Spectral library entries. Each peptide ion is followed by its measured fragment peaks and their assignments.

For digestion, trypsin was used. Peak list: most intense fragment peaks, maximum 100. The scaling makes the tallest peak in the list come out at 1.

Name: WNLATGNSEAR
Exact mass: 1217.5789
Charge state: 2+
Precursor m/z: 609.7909
m/z | rel. int. | annotation
----- | ----- | -----
1199.611 | 0.05 | 
1183.581 | 0.07 | 
1181.581 | 0.04 | 
1163.596 | 0.03 | 
1137.646 | 0.04 | 
1080.536 | 0.05 | 
1080.529 | 0.05 | 
1062.526 | 0.04 | 
1043.484 | 0.04 | 
1032.503 | 1.00 | y10
1014.495 | 0.06 | y10-H2O
1014.490 | 0.06 | 
1008.463 | 0.05 | 
997.472 | 0.03 | 
943.468 | 0.16 | 
934.466 | 0.03 | 
932.467 | 0.06 | 
918.463 | 0.57 | y9
903.453 | 0.02 | 
900.449 | 0.06 | y9-H2O
862.429 | 0.18 | 
841.423 | 0.05 | 
805.381 | 0.60 | y8
787.367 | 0.06 | y8-H2O
773.346 | 0.05 | 
747.404 | 0.12 | 
745.355 | 0.02 | 
734.345 | 0.57 | y7
716.331 | 0.04 | y7-H2O
634.327 | 0.16 | 
633.302 | 0.34 | y6
618.317 | 0.04 | 
603.279 | 0.05 | 
577.300 | 0.05 | 
575.282 | 0.07 | 
462.230 | 0.03 | y4
440.228 | 0.06 | 
430.231 | 0.35 | 
423.203 | 0.03 | 
414.217 | 0.08 | b3
412.218 | 0.07 | 
399.191 | 0.05 | 
397.182 | 0.06 | b3-NH3
397.177 | 0.03 | 
380.161 | 0.03 | 
371.194 | 0.10 | 
369.194 | 0.04 | 
355.073 | 0.20 | 
352.167 | 0.07 | 
341.165 | 0.05 | 
317.182 | 0.03 | 
301.130 | 0.26 | b2
299.110 | 0.07 | 
288.212 | 0.03 | 
286.107 | 0.26 | 
285.177 | 0.11 | 
284.106 | 0.30 | b2-NH3
281.133 | 0.12 | 
281.052 | 0.01 | 
275.126 | 0.06 | 
273.134 | 0.02 | a2
270.148 | 0.02 | 
268.142 | 0.03 | 
260.160 | 0.07 | 
259.134 | 0.12 | 
258.101 | 0.03 | 
256.132 | 0.02 | 
253.154 | 0.03 | 
247.072 | 0.02 | 
246.156 | 0.07 | y2
244.144 | 0.08 | 
242.154 | 0.09 | 
233.166 | 0.03 | 
228.130 | 0.05 | 
221.085 | 0.04 | 
217.102 | 0.04 | 
214.100 | 0.13 | 
204.126 | 0.02 | 
201.144 | 0.05 | 
201.116 | 0.06 | 
195.097 | 0.02 | 
189.087 | 0.03 | 
187.083 | 0.12 | 
183.132 | 0.04 | 
181.081 | 0.02 | 
175.120 | 0.15 | y1
171.086 | 0.22 | 
159.088 | 0.54 | 
156.083 | 0.10 | 
149.044 | 0.02 | 
147.108 | 0.09 | 
145.092 | 0.05 | 
136.074 | 0.07 | 
132.079 | 0.05 | 
129.098 | 0.30 | 
120.081 | 0.12 | 
116.071 | 0.03 | 
112.069 | 0.04 | 
110.071 | 0.30 | 
102.055 | 0.08 | Imm-E
Confidence: 90%

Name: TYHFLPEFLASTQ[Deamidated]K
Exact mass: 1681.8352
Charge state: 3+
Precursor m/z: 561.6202
m/z | rel. int. | annotation
----- | ----- | -----
1103.542 | 0.06 | 
1093.649 | 0.10 | 
1035.492 | 0.10 | b8
1021.554 | 0.05 | 
1013.486 | 0.06 | 
1004.479 | 0.06 | 
974.581 | 0.32 | 
968.503 | 0.05 | 
957.487 | 0.15 | 
946.582 | 0.13 | 
924.472 | 0.06 | y8
909.475 | 0.09 | 
888.425 | 0.24 | b7
833.474 | 0.04 | 
795.429 | 0.23 | y7
772.365 | 0.13 | 
763.492 | 0.13 | 
763.485 | 0.07 | 
745.470 | 0.07 | 
735.490 | 0.04 | 
735.486 | 0.06 | 
722.407 | 0.08 | 
718.288 | 0.16 | 
662.329 | 0.41 | b5
649.306 | 0.21 | 
648.343 | 0.38 | 
646.302 | 0.04 | 
644.324 | 0.05 | b5-H2O
634.334 | 0.07 | a5
623.341 | 0.11 | 
595.305 | 0.08 | 
549.246 | 0.25 | b4
543.258 | 0.28 | 
535.273 | 0.57 | y5
525.262 | 0.16 | 
521.299 | 0.07 | 
515.264 | 0.28 | 
511.273 | 0.06 | 
497.254 | 0.39 | 
490.301 | 0.05 | 
469.262 | 0.16 | 
466.358 | 0.04 | 
464.236 | 0.21 | y4
451.251 | 0.09 | 
439.727 | 0.04 | 
423.227 | 0.05 | 
417.194 | 0.04 | 
407.207 | 0.04 | 
402.178 | 0.22 | b3
389.199 | 0.10 | 
380.205 | 0.07 | 
374.172 | 0.05 | int. PEF
372.177 | 0.05 | 
360.156 | 0.13 | 
354.166 | 0.03 | 
331.200 | 0.05 | 
326.172 | 0.03 | 
317.672 | 0.05 | 
313.259 | 0.04 | 
303.102 | 0.04 | 
285.135 | 0.04 | 
276.155 | 0.10 | y2
273.072 | 0.06 | 
259.139 | 0.11 | 
245.113 | 0.05 | 
233.165 | 0.12 | 
231.099 | 0.02 | 
227.105 | 0.21 | 
217.111 | 0.05 | 
213.085 | 0.08 | 
212.101 | 0.15 | 
201.134 | 0.06 | 
201.114 | 0.06 | 
194.094 | 0.02 | 
187.130 | 0.06 | 
185.108 | 0.15 | 
174.113 | 0.11 | 
159.093 | 0.06 | 
147.108 | 0.21 | 
143.073 | 0.05 | 
136.076 | 0.11 | Imm-Y
129.098 | 0.31 | 
120.081 | 1.00 | Imm-F
110.072 | 0.22 | Imm-H
102.055 | 0.14 | Imm-E
Confidence: 99%

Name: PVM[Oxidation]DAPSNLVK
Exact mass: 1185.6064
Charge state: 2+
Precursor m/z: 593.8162
m/z | rel. int. | annotation
----- | ----- | -----
1377.596 | 0.05 | 
1185.618 | 0.46 | 
1167.586 | 0.13 | 
1149.589 | 0.06 | 
1122.614 | 0.06 | 
1089.563 | 0.07 | y10
1077.460 | 0.05 | 
1072.547 | 0.04 | y10-NH3
1056.527 | 0.05 | 
1025.558 | 0.06 | y10-CH4SO
1000.534 | 0.09 | 
990.495 | 0.28 | y9
973.482 | 0.32 | 
956.451 | 0.04 | 
941.441 | 0.08 | b9
928.433 | 0.13 | 
926.491 | 0.32 | y9-CH4SO
893.457 | 0.22 | 
872.443 | 0.06 | 
859.437 | 0.06 | 
859.425 | 0.11 | 
857.402 | 0.09 | 
843.459 | 0.22 | y8
828.354 | 0.15 | b8
745.325 | 0.06 | 
742.385 | 0.06 | 
728.435 | 0.16 | y7
722.373 | 0.15 | 
717.375 | 0.05 | 
698.340 | 0.04 | 
696.320 | 0.08 | 
680.302 | 0.06 | 
661.308 | 0.04 | 
657.395 | 0.27 | y6
648.381 | 0.05 | 
627.359 | 0.05 | 
609.288 | 0.17 | 
577.344 | 0.04 | 
566.277 | 0.03 | 
538.252 | 0.09 | 
532.259 | 0.05 | 
530.227 | 0.10 | b5
514.267 | 0.07 | 
511.278 | 0.03 | 
470.218 | 0.04 | 
464.263 | 0.08 | 
459.193 | 0.06 | b4
436.268 | 0.06 | 
423.224 | 0.05 | 
412.221 | 0.06 | 
405.216 | 0.06 | 
365.193 | 0.05 | 
359.231 | 0.04 | 
355.070 | 0.12 | 
344.163 | 0.07 | b3
334.117 | 0.04 | 
329.177 | 0.03 | 
310.177 | 0.06 | 
299.110 | 0.05 | 
294.179 | 0.19 | 
285.207 | 0.10 | 
281.092 | 0.03 | 
276.170 | 0.03 | 
263.070 | 0.04 | 
258.135 | 0.05 | 
253.153 | 0.05 | 
252.109 | 0.07 | 
246.176 | 0.07 | 
244.139 | 0.08 | 
242.162 | 0.06 | 
240.130 | 0.15 | 
226.129 | 0.04 | 
219.135 | 0.29 | 
217.097 | 0.05 | 
215.138 | 0.04 | 
213.144 | 0.14 | 
207.105 | 0.03 | 
204.135 | 0.07 | 
201.156 | 0.08 | 
201.113 | 0.08 | 
199.092 | 0.06 | 
197.130 | 0.22 | b2
187.108 | 0.09 | 
185.158 | 0.25 | 
183.131 | 0.04 | 
175.119 | 0.10 | 
171.097 | 0.14 | 
169.129 | 0.56 | 
166.086 | 0.05 | 
159.094 | 0.12 | 
156.110 | 0.06 | 
147.109 | 0.43 | 
141.084 | 0.04 | 
136.075 | 0.22 | 
130.080 | 0.25 | 
129.100 | 1.00 | 
120.080 | 0.25 | 
116.071 | 0.03 | 
112.069 | 0.06 | 
102.055 | 0.12 | 
Confidence: 90%

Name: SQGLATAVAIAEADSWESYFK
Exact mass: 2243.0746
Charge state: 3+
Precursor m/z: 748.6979
m/z | rel. int. | annotation
----- | ----- | -----
1332.585 | 0.26 | y11
1307.567 | 0.18 | 
1261.551 | 0.25 | y10
1169.586 | 0.25 | 
1132.510 | 0.31 | y9
1061.469 | 0.32 | y8
1041.584 | 0.14 | 
1041.570 | 0.21 | 
946.440 | 0.29 | y7
830.444 | 0.20 | 
810.439 | 0.21 | 
799.430 | 0.39 | b9
781.417 | 0.23 | b9-H2O
728.389 | 0.23 | b8
710.380 | 0.18 | b8-H2O
702.336 | 0.28 | 
685.322 | 0.34 | 
677.304 | 0.16 | 
659.281 | 0.30 | 
657.329 | 0.19 | 
649.299 | 0.19 | 
641.302 | 0.16 | 
631.277 | 0.41 | y10++
629.324 | 0.27 | b7
613.293 | 0.16 | 
611.308 | 0.27 | b7-H2O
547.401 | 0.25 | 
544.274 | 0.23 | y4
503.271 | 0.11 | 
463.335 | 0.15 | 
455.260 | 0.27 | 
431.189 | 0.16 | 
400.725 | 0.09 | 
400.218 | 0.08 | 
367.169 | 0.08 | 
343.205 | 0.06 | 
333.158 | 0.10 | 
326.171 | 0.12 | 
324.130 | 0.11 | 
294.182 | 0.17 | y2
286.139 | 0.09 | 
284.126 | 0.07 | 
277.118 | 0.10 | 
273.118 | 0.08 | b3
263.140 | 0.09 | 
258.109 | 0.06 | 
253.167 | 0.06 | 
249.139 | 0.15 | 
244.153 | 0.24 | 
241.085 | 0.07 | 
235.107 | 0.11 | 
231.098 | 0.06 | 
229.131 | 0.27 | y3++
219.112 | 0.06 | 
201.134 | 0.13 | 
201.106 | 0.34 | 
199.116 | 0.18 | 
197.129 | 0.07 | 
185.141 | 0.22 | 
181.074 | 0.16 | 
175.120 | 0.08 | 
173.104 | 0.27 | 
171.114 | 0.08 | 
169.134 | 0.06 | 
167.085 | 0.05 | 
159.089 | 0.42 | 
157.134 | 0.10 | 
152.031 | 0.05 | 
148.464 | 0.04 | 
147.108 | 0.37 | 
136.076 | 0.45 | Imm-Y
133.060 | 0.06 | 
130.074 | 0.20 | 
129.101 | 0.41 | 
120.081 | 1.00 | Imm-F
115.086 | 0.07 | 
112.807 | 0.05 | 
110.071 | 0.20 | 
105.066 | 0.10 | 
102.055 | 0.31 | Imm-E
Confidence: 99%